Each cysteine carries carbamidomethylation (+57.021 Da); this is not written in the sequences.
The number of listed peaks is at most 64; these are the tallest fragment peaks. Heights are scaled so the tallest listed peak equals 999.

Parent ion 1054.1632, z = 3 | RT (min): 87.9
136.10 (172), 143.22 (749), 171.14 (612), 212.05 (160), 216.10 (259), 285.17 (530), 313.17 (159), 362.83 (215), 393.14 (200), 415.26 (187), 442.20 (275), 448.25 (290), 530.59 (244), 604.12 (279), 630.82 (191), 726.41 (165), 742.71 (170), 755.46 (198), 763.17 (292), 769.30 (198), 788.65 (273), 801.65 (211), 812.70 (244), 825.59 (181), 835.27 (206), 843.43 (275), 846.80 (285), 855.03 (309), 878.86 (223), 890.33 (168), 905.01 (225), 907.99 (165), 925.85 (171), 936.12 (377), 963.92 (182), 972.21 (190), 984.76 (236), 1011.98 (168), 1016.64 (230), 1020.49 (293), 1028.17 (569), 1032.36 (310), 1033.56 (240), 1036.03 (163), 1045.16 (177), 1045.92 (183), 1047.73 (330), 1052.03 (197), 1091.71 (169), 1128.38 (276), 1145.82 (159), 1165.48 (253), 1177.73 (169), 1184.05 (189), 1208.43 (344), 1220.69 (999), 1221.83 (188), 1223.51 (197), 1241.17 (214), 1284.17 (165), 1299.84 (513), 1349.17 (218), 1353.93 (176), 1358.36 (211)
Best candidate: no peptide assigned
Observed mass: 3159.468 Da

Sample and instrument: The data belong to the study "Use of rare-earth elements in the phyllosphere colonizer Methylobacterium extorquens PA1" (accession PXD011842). The sample material stems from Methylorubrum extorquens PA1. Experimental condition: strain: PA1; material: bacterial cells; setting: in planta (Arabidopsis thaliana phyllosphere). Proteins were digested with trypsin. Mass spectrometer Orbitrap Fusion, fragmentation HCD. Fragment m/z values are accurate only to about 0.5.